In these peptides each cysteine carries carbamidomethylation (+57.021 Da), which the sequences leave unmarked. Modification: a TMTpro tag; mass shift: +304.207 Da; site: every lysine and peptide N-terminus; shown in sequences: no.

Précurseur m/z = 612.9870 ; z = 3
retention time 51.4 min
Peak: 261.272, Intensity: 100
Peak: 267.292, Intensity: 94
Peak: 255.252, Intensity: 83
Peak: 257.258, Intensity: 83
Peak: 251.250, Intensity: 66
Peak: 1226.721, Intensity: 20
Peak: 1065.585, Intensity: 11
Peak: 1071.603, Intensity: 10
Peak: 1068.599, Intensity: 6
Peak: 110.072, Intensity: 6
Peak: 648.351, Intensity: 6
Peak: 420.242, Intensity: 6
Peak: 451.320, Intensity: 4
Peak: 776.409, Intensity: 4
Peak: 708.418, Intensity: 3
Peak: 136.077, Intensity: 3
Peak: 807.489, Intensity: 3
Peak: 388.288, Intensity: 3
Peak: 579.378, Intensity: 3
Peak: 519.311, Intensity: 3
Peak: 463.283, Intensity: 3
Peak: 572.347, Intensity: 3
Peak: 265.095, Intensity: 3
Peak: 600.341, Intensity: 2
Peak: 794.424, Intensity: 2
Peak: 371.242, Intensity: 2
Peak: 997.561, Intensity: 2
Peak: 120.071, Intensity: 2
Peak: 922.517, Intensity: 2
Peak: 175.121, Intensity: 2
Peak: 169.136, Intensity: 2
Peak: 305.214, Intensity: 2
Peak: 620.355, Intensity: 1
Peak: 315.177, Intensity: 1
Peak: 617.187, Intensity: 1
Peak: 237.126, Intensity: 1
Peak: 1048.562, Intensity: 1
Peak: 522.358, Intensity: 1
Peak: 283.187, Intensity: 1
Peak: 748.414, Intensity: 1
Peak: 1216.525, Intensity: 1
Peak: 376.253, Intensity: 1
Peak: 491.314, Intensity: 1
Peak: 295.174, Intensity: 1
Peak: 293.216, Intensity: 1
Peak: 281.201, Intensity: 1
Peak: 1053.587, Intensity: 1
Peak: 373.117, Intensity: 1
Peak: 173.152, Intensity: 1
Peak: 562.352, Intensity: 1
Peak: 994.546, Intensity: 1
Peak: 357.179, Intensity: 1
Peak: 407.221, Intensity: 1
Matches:
  ASHPDCEDVAK	probable
Calculated monoisotopic mass: 1835.9333 Da
Explained intensity: 4%
Bonds covered: 6 of 10
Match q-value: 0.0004
Observed mass: 1835.939 Da
Annotation: Imm-H at 110.072 | y1+ at 451.320 | b2+ at 463.283 | a3+ at 572.347 | b3+ at 600.341 | whole tag at 305.214 | y2+ at 522.358 | b8+ at 1216.525 | b1+ at 376.253

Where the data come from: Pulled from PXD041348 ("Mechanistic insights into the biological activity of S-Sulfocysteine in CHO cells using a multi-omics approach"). Sample organism: Cricetulus griseus. Recorded for this sample: run type: fraction series; strain: CHO-K1 GS; material: cells; extract: tryptic peptides, high pH reversed-phase fraction; fraction: fraction 1. The enzyme used for digestion was trypsin. Measured on timsTOF Pro.